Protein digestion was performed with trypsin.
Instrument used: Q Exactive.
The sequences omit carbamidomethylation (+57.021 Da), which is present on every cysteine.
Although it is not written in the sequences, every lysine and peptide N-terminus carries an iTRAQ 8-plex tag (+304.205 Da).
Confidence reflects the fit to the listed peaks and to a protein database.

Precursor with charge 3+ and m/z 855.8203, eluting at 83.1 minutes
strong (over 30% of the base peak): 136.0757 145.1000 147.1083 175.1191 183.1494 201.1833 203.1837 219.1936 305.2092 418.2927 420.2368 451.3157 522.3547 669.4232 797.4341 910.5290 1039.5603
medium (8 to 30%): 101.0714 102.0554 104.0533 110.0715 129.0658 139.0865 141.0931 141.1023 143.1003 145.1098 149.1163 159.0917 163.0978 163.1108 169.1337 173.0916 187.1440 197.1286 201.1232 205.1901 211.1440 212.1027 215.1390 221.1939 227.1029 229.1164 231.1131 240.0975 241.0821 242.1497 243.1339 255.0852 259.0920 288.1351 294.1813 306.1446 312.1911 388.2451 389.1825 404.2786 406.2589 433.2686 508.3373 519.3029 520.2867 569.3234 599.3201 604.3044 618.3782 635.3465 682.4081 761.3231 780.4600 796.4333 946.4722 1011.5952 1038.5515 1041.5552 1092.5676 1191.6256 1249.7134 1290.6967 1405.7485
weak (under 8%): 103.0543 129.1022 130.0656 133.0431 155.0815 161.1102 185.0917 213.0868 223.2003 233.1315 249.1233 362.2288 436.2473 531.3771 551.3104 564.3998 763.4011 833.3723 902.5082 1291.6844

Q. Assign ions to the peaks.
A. 451.3157: y1; 522.3547: y2; 669.4232: y3; 406.2589: b1; 569.3234: b2; 682.4081: b3; 797.4341: b4; 1039.5603: b6; 780.4600: y4-NH3; 551.3104: b2-H2O; 288.1351: internal TGF-H2O; 294.1813: internal PIT-H2O; 306.1446: internal TGF; 312.1911: internal PIT; 101.0714: imm. Q; 102.0554: imm. E; 136.0757: imm. Y

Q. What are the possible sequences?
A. TYLDIEPITGFTLQFAK (prob. 0.99)

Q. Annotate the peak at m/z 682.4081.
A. The annotation at m/z 682.4081 is b3, which stands for the first 3 residues (TYL), charge 1+.

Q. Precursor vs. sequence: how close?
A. Error +1.5 ppm vs. calculated m/z 855.8190.

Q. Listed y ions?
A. y1, y2 and y3.